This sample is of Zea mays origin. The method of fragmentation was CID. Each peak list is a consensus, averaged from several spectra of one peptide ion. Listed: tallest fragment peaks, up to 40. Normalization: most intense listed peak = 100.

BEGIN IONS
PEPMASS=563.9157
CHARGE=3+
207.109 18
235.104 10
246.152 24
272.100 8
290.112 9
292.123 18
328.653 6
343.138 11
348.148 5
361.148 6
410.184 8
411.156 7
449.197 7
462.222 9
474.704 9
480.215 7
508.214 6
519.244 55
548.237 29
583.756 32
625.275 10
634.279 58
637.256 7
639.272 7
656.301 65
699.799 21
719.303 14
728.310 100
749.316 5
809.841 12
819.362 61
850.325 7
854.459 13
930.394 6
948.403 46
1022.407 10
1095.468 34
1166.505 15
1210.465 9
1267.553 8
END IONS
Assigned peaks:
mz,ion
246.152,y2
462.222,y4
519.244,y5
656.301,y6
328.653,y6^2
819.362,y7
410.184,y7^2
948.403,y8
474.704,y8^2
1095.468,y9
548.237,y9^2
1166.505,y10
583.756,y10^2
1267.553,y11
634.279,y11^2
699.799,y12^2
728.310,y13^2
809.841,y14^2
235.104,b2
292.123,b3
639.272,y6-17
930.394,y8-18
625.275,y11-18^2
719.303,y13-18^2
207.109,a2
272.100,int GMT-18
290.112,int GMT
348.148,int AFE
361.148,int GMTA
411.156,int HGTD
449.197,int TAFE
Possible peptides:
1) AYGMTAFEYHGTDAR - 0.99
Calculated mass: 1688.7253 Da
Share of listed intensity explained: 91%
Residues whose order the peaks leave open: T12-D13, A14-R15